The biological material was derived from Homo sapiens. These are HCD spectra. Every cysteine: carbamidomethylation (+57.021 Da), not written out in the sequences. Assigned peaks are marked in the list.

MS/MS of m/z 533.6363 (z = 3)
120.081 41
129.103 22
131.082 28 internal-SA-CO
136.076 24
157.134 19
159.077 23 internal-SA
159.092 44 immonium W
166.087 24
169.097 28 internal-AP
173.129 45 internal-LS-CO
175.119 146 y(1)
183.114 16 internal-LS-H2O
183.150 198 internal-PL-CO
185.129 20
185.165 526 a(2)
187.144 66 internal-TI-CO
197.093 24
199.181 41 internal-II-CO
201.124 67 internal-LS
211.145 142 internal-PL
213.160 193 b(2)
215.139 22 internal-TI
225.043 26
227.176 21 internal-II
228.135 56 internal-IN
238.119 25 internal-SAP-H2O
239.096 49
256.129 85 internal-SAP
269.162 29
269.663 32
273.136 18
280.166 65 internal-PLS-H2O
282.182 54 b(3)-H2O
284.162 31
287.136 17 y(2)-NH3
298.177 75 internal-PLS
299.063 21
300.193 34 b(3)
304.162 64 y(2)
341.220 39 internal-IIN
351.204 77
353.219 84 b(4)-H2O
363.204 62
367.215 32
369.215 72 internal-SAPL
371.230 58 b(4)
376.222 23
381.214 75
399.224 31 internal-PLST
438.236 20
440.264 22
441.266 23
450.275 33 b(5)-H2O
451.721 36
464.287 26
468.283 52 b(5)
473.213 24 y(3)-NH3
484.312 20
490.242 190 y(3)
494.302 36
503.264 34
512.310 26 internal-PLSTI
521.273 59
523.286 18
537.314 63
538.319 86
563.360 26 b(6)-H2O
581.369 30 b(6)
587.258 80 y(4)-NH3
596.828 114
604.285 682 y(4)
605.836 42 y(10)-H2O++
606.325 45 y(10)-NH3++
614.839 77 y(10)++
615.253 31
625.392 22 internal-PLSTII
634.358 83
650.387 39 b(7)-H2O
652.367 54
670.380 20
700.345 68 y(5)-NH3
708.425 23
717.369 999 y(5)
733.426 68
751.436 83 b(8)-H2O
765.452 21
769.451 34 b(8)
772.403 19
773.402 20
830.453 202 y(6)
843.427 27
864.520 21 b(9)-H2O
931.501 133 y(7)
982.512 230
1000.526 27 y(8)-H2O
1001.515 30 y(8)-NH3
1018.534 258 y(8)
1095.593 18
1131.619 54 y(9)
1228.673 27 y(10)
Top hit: LVSAPLSTIINWER
How sure: very high
Chemical formula: C73H119N19O21
Calculated mass: 1597.8828 Da
Explained intensity: 76%
Observed mass: 1597.887 Da
Order not fixed by the main ion series: L1-V2